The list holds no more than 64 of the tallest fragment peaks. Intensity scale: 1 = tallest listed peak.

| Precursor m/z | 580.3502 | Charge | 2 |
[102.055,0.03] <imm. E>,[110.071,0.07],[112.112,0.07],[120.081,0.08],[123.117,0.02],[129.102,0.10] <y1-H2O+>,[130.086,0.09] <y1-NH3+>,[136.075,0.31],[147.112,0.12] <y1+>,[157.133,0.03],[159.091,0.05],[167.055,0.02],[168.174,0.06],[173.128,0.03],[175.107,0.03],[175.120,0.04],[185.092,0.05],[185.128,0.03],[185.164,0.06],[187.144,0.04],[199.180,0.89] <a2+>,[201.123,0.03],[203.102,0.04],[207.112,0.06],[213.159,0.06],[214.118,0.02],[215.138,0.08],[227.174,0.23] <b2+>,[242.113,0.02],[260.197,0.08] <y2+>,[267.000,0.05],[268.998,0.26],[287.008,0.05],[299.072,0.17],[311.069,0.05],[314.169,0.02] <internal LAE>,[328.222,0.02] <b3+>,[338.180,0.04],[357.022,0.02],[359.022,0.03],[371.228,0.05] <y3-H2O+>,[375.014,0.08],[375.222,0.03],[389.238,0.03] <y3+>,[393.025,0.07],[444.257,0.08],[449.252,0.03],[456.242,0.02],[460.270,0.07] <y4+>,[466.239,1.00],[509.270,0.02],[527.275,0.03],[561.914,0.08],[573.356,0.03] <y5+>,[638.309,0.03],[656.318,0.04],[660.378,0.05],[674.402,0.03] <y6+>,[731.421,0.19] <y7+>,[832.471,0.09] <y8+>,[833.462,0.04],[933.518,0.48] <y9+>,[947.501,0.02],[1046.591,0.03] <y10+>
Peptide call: IITTGTLAELK (99%)
Explained intensity: 42%
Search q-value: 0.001
Order not fixed by the main ion series: none

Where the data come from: Cleavage enzyme: trypsin. Mass spectrometer: Q Exactive. Note that fragments of known charge are reported as if singly charged.